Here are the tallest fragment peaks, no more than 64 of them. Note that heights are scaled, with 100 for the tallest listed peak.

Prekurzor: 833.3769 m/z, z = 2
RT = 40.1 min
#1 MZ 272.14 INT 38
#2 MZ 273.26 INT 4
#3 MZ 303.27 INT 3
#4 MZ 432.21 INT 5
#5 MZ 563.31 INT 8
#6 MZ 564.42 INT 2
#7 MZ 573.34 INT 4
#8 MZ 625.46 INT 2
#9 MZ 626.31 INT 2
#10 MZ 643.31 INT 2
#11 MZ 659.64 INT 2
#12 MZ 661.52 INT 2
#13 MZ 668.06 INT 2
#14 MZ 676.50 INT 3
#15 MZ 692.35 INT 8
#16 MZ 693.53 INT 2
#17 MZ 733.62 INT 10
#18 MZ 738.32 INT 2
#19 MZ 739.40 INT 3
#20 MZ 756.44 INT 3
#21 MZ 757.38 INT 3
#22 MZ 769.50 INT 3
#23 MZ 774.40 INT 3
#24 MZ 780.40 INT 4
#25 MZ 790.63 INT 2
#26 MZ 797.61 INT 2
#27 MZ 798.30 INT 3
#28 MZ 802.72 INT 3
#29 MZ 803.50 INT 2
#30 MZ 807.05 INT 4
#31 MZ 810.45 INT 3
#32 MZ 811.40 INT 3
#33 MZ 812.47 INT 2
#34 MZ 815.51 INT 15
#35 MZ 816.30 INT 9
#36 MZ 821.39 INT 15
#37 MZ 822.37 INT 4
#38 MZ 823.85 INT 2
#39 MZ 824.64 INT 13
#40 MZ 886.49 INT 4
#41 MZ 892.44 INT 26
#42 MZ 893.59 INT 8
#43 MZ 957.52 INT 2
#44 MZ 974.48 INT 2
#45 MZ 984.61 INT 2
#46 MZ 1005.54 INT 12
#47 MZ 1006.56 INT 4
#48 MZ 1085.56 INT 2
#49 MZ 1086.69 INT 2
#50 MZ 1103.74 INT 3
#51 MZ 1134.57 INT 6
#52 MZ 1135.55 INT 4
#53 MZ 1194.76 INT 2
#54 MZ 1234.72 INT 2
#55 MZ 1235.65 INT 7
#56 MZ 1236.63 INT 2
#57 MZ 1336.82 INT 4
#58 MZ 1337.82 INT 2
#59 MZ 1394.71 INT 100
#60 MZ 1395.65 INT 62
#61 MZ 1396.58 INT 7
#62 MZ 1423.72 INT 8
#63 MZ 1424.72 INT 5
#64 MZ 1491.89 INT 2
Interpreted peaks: 303.27 y2 +QR, 432.21 y3 +E, 563.31 y4 +M, 692.35 y5 +E, 821.39 y6 +E, 892.44 y7 +A, 1005.54 y8 +I, 1134.57 y9 +E, 1235.65 y10 +T, 1423.72 y12 +ST, 774.40 b7, 974.48 b9 +AE, 1234.72 b11 +EM, 643.31 b6-H2O, 756.44 b7-H2O, 757.38 b7-NH3, 957.52 b9-NH3, 1085.56 b10-H2O, 824.64 parent-H2O++, 564.42 y4 isotope, 693.53 y5 isotope, 822.37 y6 isotope, 893.59 y7 isotope, 1006.56 y8 isotope, 1086.69 b10-H2O isotope, 1135.55 y9 isotope, 1236.63 y10 isotope, 1424.72 y12 isotope
Interpretation: NQSTTEIAEEMEQR
Match confidence: firm
Also possible: -
PTMs: none | Precursor error: +4.8 ppm | Intensity explained: 34% | Backbone bonds with an ion: 10 of 13 | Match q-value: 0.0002 | Source protein: FAD-dependent thymidylate synthase (BAE27_14575, A0A1E7YJ48) | Location: 5-18 | Organism: Acidithiobacillus caldus

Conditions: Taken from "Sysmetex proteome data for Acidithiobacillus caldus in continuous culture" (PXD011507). Taxonomy: Acidithiobacillus caldus. Reference proteome of the acidophilic sulfur-oxidising bacterium Acidithiobacillus caldus grown axenically in continuous culture, part of a biomining project studying planktonic and biofilm cells of single and mixed acidophile cultures on chalcopyrite. Acetone-precipitated proteins dissolved in urea/thiourea, reduced with DTT, alkylated with iodoacetamide, digested with LysC then trypsin, desalted on STAGE tips; nano-LC with a 180 min gradient, Orbitrap MS/MS, positive mode, data-dependent acquisition. The protease used was trypsin. The instrument in this experiment was LTQ Orbitrap Elite; ions were fragmented by CID. Fragment tolerance: 0.5 m/z.